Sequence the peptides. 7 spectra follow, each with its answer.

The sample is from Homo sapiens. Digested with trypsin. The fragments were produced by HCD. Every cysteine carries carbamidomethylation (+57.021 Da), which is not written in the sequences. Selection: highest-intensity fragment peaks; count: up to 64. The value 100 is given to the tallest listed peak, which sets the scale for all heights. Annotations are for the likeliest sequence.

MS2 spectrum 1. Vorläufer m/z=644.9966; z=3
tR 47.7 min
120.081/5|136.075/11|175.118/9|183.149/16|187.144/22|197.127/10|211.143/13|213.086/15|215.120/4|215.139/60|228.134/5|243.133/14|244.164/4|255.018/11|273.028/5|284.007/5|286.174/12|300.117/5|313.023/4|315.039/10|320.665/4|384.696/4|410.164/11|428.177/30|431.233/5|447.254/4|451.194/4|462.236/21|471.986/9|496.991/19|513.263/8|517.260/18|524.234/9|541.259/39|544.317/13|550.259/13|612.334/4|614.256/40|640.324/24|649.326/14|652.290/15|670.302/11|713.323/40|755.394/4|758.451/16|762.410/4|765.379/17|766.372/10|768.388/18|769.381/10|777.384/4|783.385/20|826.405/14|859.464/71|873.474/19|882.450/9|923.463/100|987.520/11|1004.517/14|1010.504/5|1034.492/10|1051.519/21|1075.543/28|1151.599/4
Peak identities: 136.075 -> imm(Y), 175.118 -> y1, 183.149 -> int. LP-CO, 211.143 -> int. LP, 213.086 -> int. PD, 215.139 -> a2, 228.134 -> int. VQ, 243.133 -> b2, 300.117 -> int. PDS, 428.177 -> int. PDSQ, 451.194 -> y3, 462.236 -> y7(2+), 517.260 -> y8-H2O(2+), 524.234 -> b5-H2O, 541.259 -> int. PDSQL, 550.259 -> y4-CH4SO, 614.256 -> y4, 640.324 -> int. PDSQLV, 649.326 -> y5-CH4SO, 652.290 -> b6-H2O, 670.302 -> b6, 713.323 -> y5, 755.394 -> a7, 762.410 -> y6-CH4SO, 765.379 -> b7-H2O, 783.385 -> b7, 826.405 -> y6, 859.464 -> y7-CH4SO, 882.450 -> b8, 923.463 -> y7, 987.520 -> y8-CH4SO, 1010.504 -> b9, 1034.492 -> y8-NH3, 1051.519 -> y8
Possible identities:
#1 ELPDSQLVQPLVYM[Oxidation]ER (confidence 0.99)

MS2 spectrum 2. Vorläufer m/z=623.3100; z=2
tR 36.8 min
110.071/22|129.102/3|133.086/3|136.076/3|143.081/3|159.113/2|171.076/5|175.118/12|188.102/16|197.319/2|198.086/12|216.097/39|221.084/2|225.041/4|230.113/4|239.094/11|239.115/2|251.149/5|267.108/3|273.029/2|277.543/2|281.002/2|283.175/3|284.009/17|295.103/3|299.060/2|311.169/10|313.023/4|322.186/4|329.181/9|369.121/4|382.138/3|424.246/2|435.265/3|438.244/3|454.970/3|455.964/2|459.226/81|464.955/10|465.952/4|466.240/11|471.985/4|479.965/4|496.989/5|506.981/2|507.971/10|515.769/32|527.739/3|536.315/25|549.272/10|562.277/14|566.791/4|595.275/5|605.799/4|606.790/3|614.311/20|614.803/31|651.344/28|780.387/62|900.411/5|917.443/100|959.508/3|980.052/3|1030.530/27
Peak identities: 110.071 -> imm(H), 175.118 -> y1, 188.102 -> a2, 198.086 -> b2-H2O, 216.097 -> b2, 239.115 -> int. HE-CO, 251.149 -> int. IH, 267.108 -> int. HE, 311.169 -> b3-H2O, 322.186 -> y2, 329.181 -> b3, 382.138 -> int. HED, 435.265 -> y3, 438.244 -> a4, 459.226 -> y7(2+), 466.240 -> b4, 515.769 -> y8(2+), 527.739 -> b9-NH3(2+), 536.315 -> y4, 614.311 -> p-H2O(2+), 614.803 -> p-NH3(2+), 651.344 -> y5, 780.387 -> y6, 900.411 -> y7-NH3, 917.443 -> y7, 1030.530 -> y8
Possible identities:
#1 NTIHEDTIFR (confidence 0.90)

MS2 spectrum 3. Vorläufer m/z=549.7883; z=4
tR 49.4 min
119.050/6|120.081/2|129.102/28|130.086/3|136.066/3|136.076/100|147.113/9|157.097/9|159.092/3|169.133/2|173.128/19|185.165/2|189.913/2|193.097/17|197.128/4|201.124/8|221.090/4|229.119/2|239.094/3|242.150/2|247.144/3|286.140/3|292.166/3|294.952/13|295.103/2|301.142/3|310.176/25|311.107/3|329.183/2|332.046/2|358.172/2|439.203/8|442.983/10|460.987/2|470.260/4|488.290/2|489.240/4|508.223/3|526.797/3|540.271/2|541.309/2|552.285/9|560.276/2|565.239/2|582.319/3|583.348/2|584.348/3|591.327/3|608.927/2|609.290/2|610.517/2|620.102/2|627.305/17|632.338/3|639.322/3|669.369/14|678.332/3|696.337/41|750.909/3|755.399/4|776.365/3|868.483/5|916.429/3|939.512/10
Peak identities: 129.102 -> y1-H2O, 130.086 -> y1-NH3, 136.076 -> imm(Y), 147.113 -> y1, 157.097 -> int. GV, 173.128 -> int. LS-CO, 201.124 -> int. LS, 229.119 -> int. VE, 286.140 -> int. GVE, 292.166 -> y2-H2O, 310.176 -> y2, 311.107 -> int. M[Oxidation]Y, 439.203 -> b3, 470.260 -> y8(2+), 488.290 -> b4-CH4SO, 526.797 -> y9(2+), 540.271 -> y4, 552.285 -> b4, 582.319 -> y10-H2O(2+), 591.327 -> y10(2+), 609.290 -> y5-H2O, 627.305 -> y5, 632.338 -> y11-NH3(2+), 639.322 -> b5, 669.369 -> y12(2+), 678.332 -> b6-H2O, 696.337 -> b6, 750.909 -> y13(2+), 755.399 -> y6, 868.483 -> y7, 916.429 -> b8, 939.512 -> y8
Possible identities:
#1 KM[Oxidation]YLSGYGVELAIKSTEYK (confidence 0.99)

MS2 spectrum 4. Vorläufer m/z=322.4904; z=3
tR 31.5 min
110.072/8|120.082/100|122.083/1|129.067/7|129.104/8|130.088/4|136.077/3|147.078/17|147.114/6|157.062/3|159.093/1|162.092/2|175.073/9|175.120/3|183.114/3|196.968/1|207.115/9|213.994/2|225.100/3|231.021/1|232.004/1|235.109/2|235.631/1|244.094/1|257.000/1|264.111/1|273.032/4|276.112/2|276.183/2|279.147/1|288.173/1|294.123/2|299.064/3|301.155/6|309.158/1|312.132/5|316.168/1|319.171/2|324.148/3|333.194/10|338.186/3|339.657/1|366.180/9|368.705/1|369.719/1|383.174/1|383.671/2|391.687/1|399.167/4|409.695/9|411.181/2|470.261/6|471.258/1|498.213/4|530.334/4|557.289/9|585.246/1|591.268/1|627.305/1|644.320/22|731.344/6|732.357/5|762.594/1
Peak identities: 110.072 -> imm(H), 120.082 -> imm(F), 129.104 -> y1-H2O, 130.088 -> y1-NH3, 147.078 -> int. SS-CO, 147.114 -> y1, 157.062 -> int. SS-H2O, 159.093 -> imm(W), 175.073 -> int. SS, 207.115 -> a2, 225.100 -> int. SH, 235.109 -> b2, 235.631 -> y3(2+), 279.147 -> y4(2+), 294.123 -> int. SSH-H2O, 312.132 -> int. SSH, 316.168 -> y2-NH3, 324.148 -> int. HW, 333.194 -> y2, 366.180 -> y6(2+), 399.167 -> int. SSSH, 409.695 -> y7(2+), 411.181 -> int. SHW, 498.213 -> int. SSHW, 557.289 -> y4, 644.320 -> y5
Possible identities:
#1 FSSSSHWK (confidence 0.99)

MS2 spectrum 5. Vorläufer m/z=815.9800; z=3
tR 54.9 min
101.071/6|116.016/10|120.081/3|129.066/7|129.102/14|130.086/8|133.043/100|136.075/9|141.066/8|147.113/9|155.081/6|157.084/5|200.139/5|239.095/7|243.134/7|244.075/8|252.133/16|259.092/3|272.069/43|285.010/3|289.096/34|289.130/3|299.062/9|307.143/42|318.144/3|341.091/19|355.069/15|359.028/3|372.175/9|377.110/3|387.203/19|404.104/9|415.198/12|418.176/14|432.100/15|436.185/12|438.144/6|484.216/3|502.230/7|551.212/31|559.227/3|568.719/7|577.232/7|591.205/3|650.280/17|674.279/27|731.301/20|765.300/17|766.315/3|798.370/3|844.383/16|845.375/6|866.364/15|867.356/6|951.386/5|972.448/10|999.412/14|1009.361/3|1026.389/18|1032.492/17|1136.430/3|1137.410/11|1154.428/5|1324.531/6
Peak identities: 101.071 -> imm(Q), 129.066 -> int. GA, 129.102 -> y1-H2O, 130.086 -> y1-NH3, 133.043 -> a1, 136.075 -> imm(Y), 147.113 -> y1, 155.081 -> int. PG, 252.133 -> int. PPG, 289.096 -> b3, 289.130 -> y2-H2O, 307.143 -> y2, 318.144 -> int. PGY, 377.110 -> int. CTD, 415.198 -> int. PPGY, 418.176 -> y3-H2O, 436.185 -> y3, 502.230 -> int. PPGYS, 551.212 -> y4, 568.719 -> y9-H2O(2+), 650.280 -> y5, 765.300 -> y6, 866.364 -> y7, 999.412 -> y18(2+), 1009.361 -> y8-NH3, 1026.389 -> y8, 1136.430 -> y9-H2O, 1137.410 -> y9-NH3, 1154.428 -> y9, 1324.531 -> y11
Possible identities:
#1 CGACPPGYSGN[Deamidated]GIQCTDVDECK (confidence 0.90)

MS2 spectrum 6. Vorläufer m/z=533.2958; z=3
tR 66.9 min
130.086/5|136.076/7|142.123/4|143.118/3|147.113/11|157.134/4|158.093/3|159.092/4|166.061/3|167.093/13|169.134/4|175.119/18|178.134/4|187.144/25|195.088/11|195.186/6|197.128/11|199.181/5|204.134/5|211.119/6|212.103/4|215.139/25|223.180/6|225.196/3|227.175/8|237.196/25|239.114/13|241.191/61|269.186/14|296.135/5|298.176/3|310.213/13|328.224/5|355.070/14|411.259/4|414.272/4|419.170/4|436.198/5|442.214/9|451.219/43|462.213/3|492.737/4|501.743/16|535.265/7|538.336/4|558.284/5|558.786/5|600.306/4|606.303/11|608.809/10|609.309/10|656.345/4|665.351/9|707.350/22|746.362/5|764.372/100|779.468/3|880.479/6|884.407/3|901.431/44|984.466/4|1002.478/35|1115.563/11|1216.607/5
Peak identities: 158.093 -> y1-NH3, 167.093 -> int. HG-CO, 175.119 -> y1, 187.144 -> int. LT-CO, 195.088 -> int. HG, 197.128 -> int. LT-H2O, 199.181 -> int. IL-CO, 211.119 -> int. TH-CO, 215.139 -> int. LT, 227.175 -> int. IL, 239.114 -> int. TH, 241.191 -> a2, 269.186 -> b2, 296.135 -> int. THG, 310.213 -> int. ILT-H2O, 328.224 -> int. ILT, 419.170 -> y3-NH3, 436.198 -> y3, 442.214 -> y8-H2O(2+), 451.219 -> y8(2+), 492.737 -> y9-H2O(2+), 501.743 -> y9(2+), 535.265 -> y4, 558.284 -> y10(2+), 558.786 -> y10(2+) 13C, 606.303 -> y5, 608.809 -> y11(2+), 609.309 -> y11(2+) 13C, 656.345 -> y12-H2O(2+), 665.351 -> y12(2+), 707.350 -> y6, 746.362 -> y7-H2O, 764.372 -> y7, 884.407 -> y8-NH3, 901.431 -> y8, 984.466 -> y9-H2O, 1002.478 -> y9, 1115.563 -> y10, 1216.607 -> y11
Possible identities:
#1 [Acetyl]-LILTLTHGTAVCTR (confidence 0.99)

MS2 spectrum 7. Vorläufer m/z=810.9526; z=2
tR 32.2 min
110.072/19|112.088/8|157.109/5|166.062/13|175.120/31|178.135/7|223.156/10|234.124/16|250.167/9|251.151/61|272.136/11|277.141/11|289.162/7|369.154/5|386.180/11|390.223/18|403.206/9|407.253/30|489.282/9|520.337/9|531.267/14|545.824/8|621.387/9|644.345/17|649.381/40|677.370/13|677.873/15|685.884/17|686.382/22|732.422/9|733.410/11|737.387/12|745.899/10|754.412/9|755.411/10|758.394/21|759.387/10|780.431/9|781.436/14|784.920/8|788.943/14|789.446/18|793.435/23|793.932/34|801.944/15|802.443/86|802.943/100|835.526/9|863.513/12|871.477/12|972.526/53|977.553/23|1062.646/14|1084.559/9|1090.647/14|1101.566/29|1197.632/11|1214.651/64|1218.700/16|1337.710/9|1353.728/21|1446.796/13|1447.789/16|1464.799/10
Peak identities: 110.072 -> imm(H), 112.088 -> imm(R-NH3), 157.109 -> y1-H2O, 175.120 -> y1, 223.156 -> a2, 251.151 -> b2, 272.136 -> y2-NH3, 289.162 -> y2, 386.180 -> y3-NH3, 390.223 -> b3-NH3, 403.206 -> y3, 407.253 -> b3, 489.282 -> b8(2+), 520.337 -> b4, 531.267 -> y4, 545.824 -> b9(2+), 621.387 -> a5, 644.345 -> y5, 649.381 -> b5, 677.370 -> y11-NH3(2+), 677.873 -> y11-NH3(2+) 13C, 685.884 -> y11(2+), 686.382 -> y11(2+) 13C, 732.422 -> b6-H2O, 745.899 -> y12-NH3(2+), 754.412 -> y12(2+), 758.394 -> y6, 801.944 -> p-H2O(2+), 802.443 -> p-NH3(2+), 802.943 -> p-NH3(2+) 13C, 863.513 -> b7, 871.477 -> y7, 972.526 -> y8, 977.553 -> b8, 1062.646 -> a9, 1090.647 -> b9, 1101.566 -> y9, 1197.632 -> y10-NH3, 1214.651 -> y10, 1218.700 -> b10, 1353.728 -> y11-NH3, 1446.796 -> b12, 1447.789 -> b12 13C
Possible identities:
#1 LHRLETLNLQNNR (confidence 0.99)